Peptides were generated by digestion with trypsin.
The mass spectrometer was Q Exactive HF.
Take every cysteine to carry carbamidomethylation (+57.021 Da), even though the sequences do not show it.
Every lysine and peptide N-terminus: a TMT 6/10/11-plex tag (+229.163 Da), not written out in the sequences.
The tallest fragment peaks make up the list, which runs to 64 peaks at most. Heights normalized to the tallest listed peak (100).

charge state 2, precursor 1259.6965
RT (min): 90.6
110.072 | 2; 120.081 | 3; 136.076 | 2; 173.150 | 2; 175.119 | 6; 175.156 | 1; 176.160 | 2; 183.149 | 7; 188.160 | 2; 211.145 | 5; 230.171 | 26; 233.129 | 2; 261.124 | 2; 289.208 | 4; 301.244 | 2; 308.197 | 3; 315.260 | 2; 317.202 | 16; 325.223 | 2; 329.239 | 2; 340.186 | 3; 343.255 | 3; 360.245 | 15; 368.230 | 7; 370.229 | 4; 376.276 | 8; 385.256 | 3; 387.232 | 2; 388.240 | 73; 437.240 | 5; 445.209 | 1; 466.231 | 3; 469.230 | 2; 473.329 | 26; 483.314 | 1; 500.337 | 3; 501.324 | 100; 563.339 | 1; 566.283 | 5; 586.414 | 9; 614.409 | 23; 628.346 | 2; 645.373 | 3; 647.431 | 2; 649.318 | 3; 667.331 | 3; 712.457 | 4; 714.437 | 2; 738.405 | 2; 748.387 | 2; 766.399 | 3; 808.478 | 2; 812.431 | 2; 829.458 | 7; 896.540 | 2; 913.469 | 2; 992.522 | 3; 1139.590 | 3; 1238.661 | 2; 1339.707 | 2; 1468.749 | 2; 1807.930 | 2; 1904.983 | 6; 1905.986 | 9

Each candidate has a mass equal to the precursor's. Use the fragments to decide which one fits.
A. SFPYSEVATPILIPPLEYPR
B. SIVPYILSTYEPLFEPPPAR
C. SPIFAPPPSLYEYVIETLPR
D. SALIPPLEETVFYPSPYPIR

Selected: D, SALIPPLEETVFYPSPYPIR. Matching b and y ions: 2 for A, 2 for B, 3 for C and 15 for D.

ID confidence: 99%
Marked peaks: b3 at 501.32, b2 at 388.24, a3 at 473.33, cleaved tag at 230.17, b4 at 614.41, b1 at 317.20, a2 at 360.25, y16 iso1 at 1905.99, a4 at 586.41, int(IP-28) at 183.15, y3-17 at 368.23, y7 at 829.46, y16 at 1904.98, y1 at 175.12, int(PPLE) at 437.24, int(IP) at 211.15, int(PPLEE) at 566.28, a1 at 289.21, b2-18 at 370.23, y9 at 1139.59, y8 at 992.52, y3 at 385.26, int(IPP) at 308.20, int(PPLEET) at 667.33, y5 at 645.37, F immonium at 120.08, int(PLE) at 340.19, y11 at 1339.71, int(YP-28) at 233.13, int(PLEE) at 469.23, y5-17 at 628.35, int(YP) at 261.12, y7-17 at 812.43, Y immonium at 136.08, y15 at 1807.93, y10 at 1238.66, y12 at 1468.75, int(YPSP) at 445.21, b3-18 at 483.31